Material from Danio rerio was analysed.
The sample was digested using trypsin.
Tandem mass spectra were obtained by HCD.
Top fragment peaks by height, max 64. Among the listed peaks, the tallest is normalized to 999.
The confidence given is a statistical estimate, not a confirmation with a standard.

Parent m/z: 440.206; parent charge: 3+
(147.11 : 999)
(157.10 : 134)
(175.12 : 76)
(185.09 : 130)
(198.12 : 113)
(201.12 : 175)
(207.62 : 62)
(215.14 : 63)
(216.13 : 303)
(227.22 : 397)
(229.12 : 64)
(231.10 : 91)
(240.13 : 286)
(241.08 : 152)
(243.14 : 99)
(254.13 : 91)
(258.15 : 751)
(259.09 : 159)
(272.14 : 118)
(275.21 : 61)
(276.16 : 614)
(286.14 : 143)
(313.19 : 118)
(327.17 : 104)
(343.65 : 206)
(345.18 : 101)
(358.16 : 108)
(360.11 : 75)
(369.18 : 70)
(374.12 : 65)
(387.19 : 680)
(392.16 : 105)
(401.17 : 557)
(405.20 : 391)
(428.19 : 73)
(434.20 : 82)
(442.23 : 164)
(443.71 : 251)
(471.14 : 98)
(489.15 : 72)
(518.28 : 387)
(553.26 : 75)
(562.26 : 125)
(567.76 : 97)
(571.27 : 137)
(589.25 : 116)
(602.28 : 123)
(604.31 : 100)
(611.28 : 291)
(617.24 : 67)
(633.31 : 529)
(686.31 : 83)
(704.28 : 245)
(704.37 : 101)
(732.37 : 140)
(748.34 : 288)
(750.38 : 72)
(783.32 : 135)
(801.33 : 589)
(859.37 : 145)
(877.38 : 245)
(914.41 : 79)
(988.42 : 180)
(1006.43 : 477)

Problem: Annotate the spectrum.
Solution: y1 = 147.11, y2 = 276.16, y3 = 405.20, y4 = 518.28, y5 = 633.31, y6 = 748.34, y7 = 877.38, y8 = 1006.43, y9++ = 567.76, y10++ = 611.28, b2 = 185.09, b3 = 313.19, b3++ = 157.10, b4 = 442.23, b5 = 571.27, b5++ = 286.14, b6 = 686.31, b6++ = 343.65, b7 = 801.33, b7++ = 401.17, b8 = 914.41, y2-H2O = 258.15, y3-H2O = 387.19, y7-H2O = 859.37, y8-H2O = 988.42, y10-H2O++ = 602.28, b5-H2O = 553.26, b7-H2O = 783.32, b7-H2O++ = 392.16, precursor-H2O+++ = 434.20, int SK-H2O = 198.12, int DI-CO = 201.12, int IE-CO = 215.14, int SK = 216.13, int DI = 229.12, int EE-CO = 231.10, int EE-H2O = 241.08, int IE = 243.14, int EE = 259.09, int SKE-H2O = 327.17, int SKE = 345.18, int DIE = 358.16, int EDD = 360.11, int EED = 374.12, int EEDD = 489.15

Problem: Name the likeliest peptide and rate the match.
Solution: PSKEEDDIEEK (99%)